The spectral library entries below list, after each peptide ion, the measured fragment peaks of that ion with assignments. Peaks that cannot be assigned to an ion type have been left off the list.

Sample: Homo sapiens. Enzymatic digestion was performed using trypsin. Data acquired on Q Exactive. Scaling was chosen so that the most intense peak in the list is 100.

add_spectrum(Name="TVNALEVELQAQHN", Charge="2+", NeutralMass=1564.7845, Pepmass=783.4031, mz=np.array([173.127,186.086,201.122,270.117,299.168,315.163,386.201,469.210,610.314,710.355,839.395,938.455,1067.501,1180.589]), height=np.array([100,27,57,64,5,96,63,66,18,48,50,72,99,59]), assignment=["a2","internal NA","b2","y2","internal NAL","b3","b4","y4","b6-H2O","y6","y7","y8","y9","y10"])
Match confidence: very strong